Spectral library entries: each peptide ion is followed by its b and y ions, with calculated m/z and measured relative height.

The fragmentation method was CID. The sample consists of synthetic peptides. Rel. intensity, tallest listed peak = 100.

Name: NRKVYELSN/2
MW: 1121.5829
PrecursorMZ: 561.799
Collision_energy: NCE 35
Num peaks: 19
220.093 38 y2
271.151 17 b2
333.177 15 y3
395.714 7 b6^2+
399.246 26 b3
426.727 11 y7^2+
452.256 81 b7^2+
462.219 11 y4
495.772 100 b8^2+
498.315 73 b4
504.777 89 y8^2+
625.283 27 y5
661.378 57 b5
724.351 5 y6
790.421 83 b6
852.446 11 y7
903.505 98 b7
990.537 18 b8
1008.547 2 y8

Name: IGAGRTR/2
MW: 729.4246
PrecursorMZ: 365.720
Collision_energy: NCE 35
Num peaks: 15
171.113 39 b2
175.119 47 y1
228.140 5 b5^2+
242.150 13 b3
245.148 13 y4^2+
276.167 37 y2
278.664 13 b6^2+
280.667 45 y5^2+
309.178 100 y6^2+
432.268 3 y3
455.272 29 b5
489.289 18 y4
556.320 32 b6
560.326 21 y5
617.348 63 y6

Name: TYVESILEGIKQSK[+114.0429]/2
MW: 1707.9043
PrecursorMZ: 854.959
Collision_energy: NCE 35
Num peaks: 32
261.156 8 y1
265.118 5 b2
348.188 18 y2
364.187 5 b3
476.246 8 y3
493.229 8 b4
508.790 3 y8^2+
565.332 2 y9^2+
580.261 5 b5
604.341 98 y4
608.848 2 y10^2+
673.370 7 y11^2+
681.369 1 b12^2+
693.345 10 b6
717.425 18 y5
722.904 21 y12^2+
724.885 2 b13^2+
774.447 100 y6
804.436 5 y13^2+
806.429 9 b7
903.489 54 y7
935.472 11 b8
992.494 19 b9
1016.573 85 y8
1105.578 21 b10
1129.658 13 y9
1216.690 21 y10
1233.672 2 b11
1345.732 12 y11
1361.731 18 b12
1444.801 3 y12
1448.763 20 b13

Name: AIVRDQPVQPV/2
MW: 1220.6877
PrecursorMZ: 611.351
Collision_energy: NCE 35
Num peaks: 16
215.139 32 y2
343.198 5 y3
440.298 2 b4
442.266 2 y4
504.285 22 b9^2+
519.291 1 y9^2+
539.319 15 y5
552.812 13 b10^2+
555.325 3 b5
575.833 3 y10^2+
667.377 1 y6
683.383 18 b6
782.404 2 y7
879.505 20 b8
938.505 1 y8
1007.563 100 b9

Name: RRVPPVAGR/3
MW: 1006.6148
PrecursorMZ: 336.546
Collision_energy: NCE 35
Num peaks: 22
116.574 5 y2^2+
157.108 65 b2^2+
175.119 20 y1
201.627 3 y4^2+
206.643 20 b3^2+
232.140 16 y2
250.153 18 y5^2+
255.169 16 b4^2+
298.679 97 y6^2+
303.178 100 y3
313.210 18 b2
348.214 2 y7^2+
353.230 21 b6^2+
388.748 26 b7^2+
402.246 42 y4
412.278 14 b3
417.259 47 b8^2+
426.264 48 y8^2+
499.299 57 y5
596.352 44 y6
606.383 1 b5
695.420 4 y7

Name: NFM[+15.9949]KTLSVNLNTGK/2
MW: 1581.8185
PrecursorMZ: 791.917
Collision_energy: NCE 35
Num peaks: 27
262.119 7 b2
305.182 10 y3
373.214 3 y7^2+
409.154 17 b3
419.225 10 y4
473.272 7 y9^2+
532.309 14 y5
537.249 10 b4
587.843 14 y11^2+
638.297 7 b5
646.352 48 y6
661.361 45 y12^2+
690.353 7 b12^2+
718.864 14 b13^2+
734.895 34 y13^2+
745.420 21 y7
751.381 86 b6
832.452 62 y8
838.413 14 b7
937.481 14 b8
945.536 38 y9
1046.584 100 y10
1051.524 10 b9
1164.608 10 b10
1174.679 31 y11
1321.714 7 y12
1436.720 7 b13

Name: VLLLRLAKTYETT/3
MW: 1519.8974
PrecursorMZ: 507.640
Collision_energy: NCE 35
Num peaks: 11
213.160 16 b2
221.113 2 y2
326.244 2 b3
586.382 4 b10^2+
595.429 4 b5
598.338 10 y10^2+
650.903 24 b11^2+
654.880 100 y11^2+
701.427 65 b12^2+
711.422 16 y12^2+
779.550 12 b7

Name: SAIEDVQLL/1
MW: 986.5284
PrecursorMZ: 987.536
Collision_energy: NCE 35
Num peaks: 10
373.245 3 y3
401.203 1 b4
472.313 2 y4
516.230 3 b5
587.340 3 y5
615.298 21 b6
716.383 2 y6
743.357 27 b7
829.467 3 y7
856.441 100 b8

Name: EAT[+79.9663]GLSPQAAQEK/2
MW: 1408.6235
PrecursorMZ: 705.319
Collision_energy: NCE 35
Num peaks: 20
276.155 2 y2
382.101 3 b3
386.203 2 y7^2+
404.214 5 y3
439.122 1 b4
475.251 12 y4
486.261 1 y9^2+
546.288 11 y5
552.207 9 b5
605.279 3 y11^2+
639.239 9 b6
640.798 1 y12^2+
674.347 3 y6
771.400 69 y7
858.432 100 y8
864.350 1 b8
935.387 1 b9
971.516 3 y9
1006.424 2 b10
1028.537 6 y10